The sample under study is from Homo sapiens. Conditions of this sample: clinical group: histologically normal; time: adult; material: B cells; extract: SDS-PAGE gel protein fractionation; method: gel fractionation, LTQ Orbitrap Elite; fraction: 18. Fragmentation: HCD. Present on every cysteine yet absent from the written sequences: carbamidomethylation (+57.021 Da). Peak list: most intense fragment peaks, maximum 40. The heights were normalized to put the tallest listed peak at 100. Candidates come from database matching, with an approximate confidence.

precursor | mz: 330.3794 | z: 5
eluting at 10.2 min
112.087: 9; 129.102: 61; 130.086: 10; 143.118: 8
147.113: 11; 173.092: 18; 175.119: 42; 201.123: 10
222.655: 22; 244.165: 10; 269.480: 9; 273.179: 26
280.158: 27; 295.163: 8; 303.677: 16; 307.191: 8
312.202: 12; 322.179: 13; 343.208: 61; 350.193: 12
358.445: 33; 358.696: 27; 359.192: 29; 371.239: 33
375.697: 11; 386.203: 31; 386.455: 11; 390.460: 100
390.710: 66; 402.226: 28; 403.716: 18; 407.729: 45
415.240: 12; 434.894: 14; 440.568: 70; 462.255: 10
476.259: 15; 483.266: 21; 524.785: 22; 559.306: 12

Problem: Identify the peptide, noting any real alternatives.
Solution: {"AEKDRPHEGTRPVR": 0.99}

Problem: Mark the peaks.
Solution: {"112.087": "imm. R-NH3", "173.092": "a_2", "175.119": "y_1", "343.208": "y_6²⁺", "350.193": "y_9³⁺", "371.239": "y_3", "402.226": "y_10³⁺", "407.729": "y_7²⁺", "440.568": "y_11³⁺", "476.259": "y_8²⁺", "483.266": "y_12³⁺", "524.785": "y_9²⁺"}

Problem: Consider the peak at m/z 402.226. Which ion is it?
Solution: m/z 402.226, ion y_10³⁺, the last 10 residues (RPHEGTRPVR), charge 3+.

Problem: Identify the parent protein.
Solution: Coronin-1A (CORO1A, P31146), residues 212 to 225.

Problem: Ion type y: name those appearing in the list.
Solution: y1, y3, y6, y7, y8, y9, y10, y11 and y12.